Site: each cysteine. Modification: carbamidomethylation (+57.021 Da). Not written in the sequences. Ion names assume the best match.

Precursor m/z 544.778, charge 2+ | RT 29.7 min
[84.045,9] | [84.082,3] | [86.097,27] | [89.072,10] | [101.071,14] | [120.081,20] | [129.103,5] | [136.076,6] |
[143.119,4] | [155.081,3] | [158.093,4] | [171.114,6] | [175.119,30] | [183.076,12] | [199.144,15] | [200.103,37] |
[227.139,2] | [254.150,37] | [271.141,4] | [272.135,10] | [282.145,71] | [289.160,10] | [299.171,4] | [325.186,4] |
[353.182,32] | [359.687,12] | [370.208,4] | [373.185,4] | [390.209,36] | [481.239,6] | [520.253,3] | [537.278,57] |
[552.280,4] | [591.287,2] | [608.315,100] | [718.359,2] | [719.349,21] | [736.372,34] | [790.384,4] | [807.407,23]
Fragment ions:
608.32  y5
282.15  b3
537.28  y4
254.15  a3
200.10  internal AQ
390.21  y3
736.37  y6
353.18  b4
175.12  y1
807.41  y7
719.35  y6-NH3
120.08  immonium F
101.07  immonium Q
183.08  b2
359.69  y6-H2O^2
289.16  y2
272.14  y2-NH3
84.05  a1
171.11  internal AV
481.24  b5
370.21  internal AVAQ
373.19  y3-NH3
325.19  a4
790.38  y7-NH3
299.17  internal VAQ
552.28  b6
271.14  internal AQA
143.12  internal AV-CO
158.09  y1-NH3
155.08  a2
520.25  y4-NH3
591.29  y5-NH3
718.36  y6-H2O
First choice: (pyro)-QAVAQAFTNR - 99%
Elemental formula: C47H73N15O15
Explained intensity: 90%
Cleavages seen: 8 of 9
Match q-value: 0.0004
Protein match: Thimet oligopeptidase (LMXM_26_1570, E9AYD6)
Location: 239-248
Taxon: Leishmania mexicana
Order not fixed by the main ion series: Q1-A2

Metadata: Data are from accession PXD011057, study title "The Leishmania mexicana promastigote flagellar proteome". Sample organism: Leishmania mexicana MHOM/GT/2001/U1103. Calcium shock and shearing, sucrose gradient centrifugation, 1% octylglucoside soluble/insoluble split; SDS-PAGE lanes cut into eight gel slices, TCEP/iodoacetamide, PNGase F deglycosylation, trypsin digestion, C18 desalting; Ultimate 3000 RSLCnano coupled to Q Exactive Orbitrap. Experimental condition: run type: fraction series; time: promastigote stage; material: deflagellated cell bodies; extract: detergent-soluble (1% octylglucoside supernatant); fraction: gel slice 3. The proteins underwent trypsin digestion. Spectrometer: Q Exactive.